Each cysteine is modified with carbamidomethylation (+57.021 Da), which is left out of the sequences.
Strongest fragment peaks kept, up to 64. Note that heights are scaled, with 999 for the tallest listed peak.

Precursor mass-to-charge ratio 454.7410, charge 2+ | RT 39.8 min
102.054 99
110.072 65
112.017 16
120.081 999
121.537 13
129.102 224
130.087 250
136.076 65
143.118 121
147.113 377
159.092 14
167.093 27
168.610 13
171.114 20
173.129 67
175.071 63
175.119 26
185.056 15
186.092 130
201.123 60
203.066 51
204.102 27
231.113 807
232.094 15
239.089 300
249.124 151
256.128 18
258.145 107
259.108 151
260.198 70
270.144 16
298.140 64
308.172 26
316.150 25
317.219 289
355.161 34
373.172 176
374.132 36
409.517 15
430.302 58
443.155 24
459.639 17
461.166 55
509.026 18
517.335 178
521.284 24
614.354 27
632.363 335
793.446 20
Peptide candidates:
- EFDSLGIK (0.99)
Modifications: none
Monoisotopic mass: 907.4651 Da
Share of listed intensity explained: 71%
Bond coverage: 6 of 7
Protein match: Peptidase M42 family protein (yhfE, S5ZY72)
Neutral mass: 907.467 Da
Peak labels:
ion	m/z
F immonium	120.081
y1	147.113
y6	632.363
y3	317.219
y1-17	130.087
y1-18	129.102
y5	517.335
internal DSLG	373.172
b2-18	259.108
a2	249.124
internal LG-28	143.118
internal SLG	258.145
a1	102.054
y2	260.198
internal SL-28	173.129
internal DSL-18	298.140
internal DS-28	175.071
internal SL	201.123
y4	430.302
b4-18	461.166
internal DS	203.066
b3-18	374.132
y6-18	614.354
y6-17(2+)	308.172
internal DSL	316.150
internal LG	171.114
internal DS-18	185.056

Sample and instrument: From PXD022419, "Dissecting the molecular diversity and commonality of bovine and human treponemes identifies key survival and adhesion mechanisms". Recorded for this sample: organism: Treponema pedis; material: cell pellet. Digestion enzyme: trypsin. Mass spectrometer used: Q Exactive.